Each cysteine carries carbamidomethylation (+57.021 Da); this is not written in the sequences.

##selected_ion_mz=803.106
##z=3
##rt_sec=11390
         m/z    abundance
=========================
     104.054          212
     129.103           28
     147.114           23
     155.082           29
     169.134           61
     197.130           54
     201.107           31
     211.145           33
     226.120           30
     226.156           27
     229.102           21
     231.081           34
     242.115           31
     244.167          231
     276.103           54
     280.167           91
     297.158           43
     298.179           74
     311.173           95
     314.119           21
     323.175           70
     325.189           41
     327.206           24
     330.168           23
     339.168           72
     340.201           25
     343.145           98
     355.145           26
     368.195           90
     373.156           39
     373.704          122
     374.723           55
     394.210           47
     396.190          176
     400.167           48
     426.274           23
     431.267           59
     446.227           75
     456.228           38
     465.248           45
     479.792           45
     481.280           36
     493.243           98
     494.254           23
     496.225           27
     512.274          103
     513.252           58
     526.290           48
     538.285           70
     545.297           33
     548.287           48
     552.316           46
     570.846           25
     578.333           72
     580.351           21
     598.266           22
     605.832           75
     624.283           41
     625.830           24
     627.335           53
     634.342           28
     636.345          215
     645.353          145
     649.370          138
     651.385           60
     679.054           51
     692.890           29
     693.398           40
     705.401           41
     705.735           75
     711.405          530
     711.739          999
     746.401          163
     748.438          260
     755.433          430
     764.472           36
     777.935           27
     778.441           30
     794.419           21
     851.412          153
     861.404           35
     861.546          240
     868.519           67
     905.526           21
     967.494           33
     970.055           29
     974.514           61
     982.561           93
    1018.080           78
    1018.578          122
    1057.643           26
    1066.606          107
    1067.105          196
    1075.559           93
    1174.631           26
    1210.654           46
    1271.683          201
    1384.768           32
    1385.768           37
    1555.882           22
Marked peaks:
mz,ion
147.11,y1 +K
645.35,y5
746.40,y6 +T
373.70,y6++
974.51,y8 +LD
1075.56,y9 +T
538.29,y9++
1174.63,y10 +V
1271.68,y11 +P
636.35,y11++
1384.77,y12 +L
692.89,y12++
777.94,y14++ +AV
905.53,y17++ +AAI
1018.08,y20++ +PGA
1066.61,y21++ +P
711.41,y21+++
276.10,b3 +SGM
373.16,b4 +P
598.27,b7 +PGA
129.10,y1-H2O
627.34,y11-H2O++
355.15,b4-H2O
226.12,int PGA
280.17,int PVT-H2O
297.16,int PGAA
298.18,int PVT
323.18,int PPGA
327.21,int AAAI
330.17,int TLD
343.15,int PMN
368.20,int PGAAA
394.21,int PPGAA
465.25,int PPGAAA
481.28,int PGAAAI
526.29,int PVTLD
104.05,imm. M
693.40,y12++ isotope
711.74,y21+++ isotope
778.44,y14++ isotope
1018.58,y20++ isotope
1067.11,y21++ isotope
1385.77,y12 isotope
Possible identities:
  SGMPPGAAAIAVLPVTLDTPMNRK (prob. 99%)
Chemical formula: C105H179N29O31S2
Calculated mass: 2406.2763 Da
Matched intensity: 54%
Species: Homo sapiens
Precursor neutral mass: 2406.296 Da

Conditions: This one is from Homo sapiens. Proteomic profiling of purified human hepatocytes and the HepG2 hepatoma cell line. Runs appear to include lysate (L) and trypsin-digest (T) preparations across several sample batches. Recorded for this sample: method: Q Exactive, LC-MS/MS. Fragmentation = HCD.